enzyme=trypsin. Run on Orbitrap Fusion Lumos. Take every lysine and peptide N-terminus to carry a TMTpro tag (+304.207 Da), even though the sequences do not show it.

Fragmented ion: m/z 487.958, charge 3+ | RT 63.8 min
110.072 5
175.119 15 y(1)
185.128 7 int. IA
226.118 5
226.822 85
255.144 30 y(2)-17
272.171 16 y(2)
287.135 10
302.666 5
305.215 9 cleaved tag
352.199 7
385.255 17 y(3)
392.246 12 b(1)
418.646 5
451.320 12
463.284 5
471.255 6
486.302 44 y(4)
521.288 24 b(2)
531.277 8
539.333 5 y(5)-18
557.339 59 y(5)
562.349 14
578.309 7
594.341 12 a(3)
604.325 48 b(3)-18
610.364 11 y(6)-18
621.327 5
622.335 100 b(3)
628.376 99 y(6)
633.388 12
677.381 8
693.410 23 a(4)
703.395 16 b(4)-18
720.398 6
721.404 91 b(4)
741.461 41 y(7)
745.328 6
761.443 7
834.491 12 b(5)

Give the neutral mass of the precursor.
1460.852 Da, obtained as 3 × (m/z − 1.00728).

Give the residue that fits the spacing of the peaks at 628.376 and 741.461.
A difference of 113.085 is observed; it matches leucine or isoleucine (L/I), residue mass 113.084.

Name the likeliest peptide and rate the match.
SETVIAATLPR 99%